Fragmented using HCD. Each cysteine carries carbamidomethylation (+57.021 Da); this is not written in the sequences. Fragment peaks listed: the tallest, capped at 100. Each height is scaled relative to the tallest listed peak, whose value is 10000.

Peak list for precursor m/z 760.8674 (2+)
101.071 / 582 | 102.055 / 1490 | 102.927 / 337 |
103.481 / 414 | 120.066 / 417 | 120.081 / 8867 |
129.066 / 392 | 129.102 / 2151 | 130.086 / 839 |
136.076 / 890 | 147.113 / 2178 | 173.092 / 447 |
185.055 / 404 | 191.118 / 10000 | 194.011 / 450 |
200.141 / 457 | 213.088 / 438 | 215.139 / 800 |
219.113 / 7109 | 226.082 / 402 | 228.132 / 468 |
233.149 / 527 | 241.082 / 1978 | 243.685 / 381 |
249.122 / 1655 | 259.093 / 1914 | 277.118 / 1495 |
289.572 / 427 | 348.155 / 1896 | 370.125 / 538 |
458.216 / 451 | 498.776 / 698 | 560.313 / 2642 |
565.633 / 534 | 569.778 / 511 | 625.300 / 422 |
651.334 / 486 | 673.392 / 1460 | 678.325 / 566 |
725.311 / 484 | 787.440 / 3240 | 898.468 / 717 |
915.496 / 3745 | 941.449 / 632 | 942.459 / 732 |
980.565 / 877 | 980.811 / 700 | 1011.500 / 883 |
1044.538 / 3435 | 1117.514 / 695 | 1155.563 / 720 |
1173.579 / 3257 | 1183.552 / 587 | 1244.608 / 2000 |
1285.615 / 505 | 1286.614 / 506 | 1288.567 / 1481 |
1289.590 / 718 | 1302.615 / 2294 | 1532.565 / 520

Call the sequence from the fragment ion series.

In neutral form, the 2+ precursor at m/z 760.8674 has a mass of 1519.720 Da.

The y series goes from the C-terminus, and its starting value is water plus a proton (19.018):
y1 120.066: +101.048 = T
y2 233.149: +113.083 = L/I
y(n) 560.313: +327.164 = a gap that this step does not resolve
y(n) 673.392: +113.079 = L/I
y(n) 787.440: +114.048 = N
y(n) 915.496: +128.056 = Q
y(n) 1044.538: +129.042 = E
y(n) 1173.579: +129.041 = E
y(n) 1302.615: +129.036 = E
What is left from the last y ion to MH+: 218.11 = possibly A + F

b series, N-terminal end first, starting from the mass of a proton (1.007):
b2 219.113: +218.106 = possibly A + F
b3 348.155: +129.042 = E
b(n) 1117.514: +769.359 = a gap that this step does not resolve
b(n) 1288.567: +171.053 = possibly G + N
Mass difference, last b ion to MH+ minus H2O: 214.15 = possibly L/I + T

Joining the ladders at b 1117.514 and y 560.313: 156.09 = R

Reading, N- to C-terminus: <218.106>EEEQNLR<171.053>LT (unresolved stretches are given as masses). Read L as L or I.

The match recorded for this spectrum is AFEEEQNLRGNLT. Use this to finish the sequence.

218.106: AF, 218.106 by calculation
171.053: GN, 171.064 by calculation
Whole peptide: calculated 1519.727 Da, measured 1519.720.

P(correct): 0.99
Identified fragments:
- imm(Q), 101.07
- y1-H2O+, 102.06
- y1+, 120.07
- imm(F), 120.08
- a2+, 191.12
- int(NL-CO), 200.14
- y2-H2O+, 215.14
- b2+, 219.11
- int(NL), 228.13
- y2+, 233.15
- int(EE-H2O), 241.08
- int(FE-CO), 249.12
- int(EE), 259.09
- int(FE), 277.12
- b3+, 348.16
- y5+, 560.31
- y6+, 673.39
- y7+, 787.44
- y8-NH3+, 898.47
- y8+, 915.50
- y9+, 1044.54
- b9+, 1117.51
- y10-H2O+, 1155.56
- y10+, 1173.58
- y11-NH3+, 1285.62
- y11-NH3+ 13C, 1286.61
- b11+, 1288.57
- y11+, 1302.62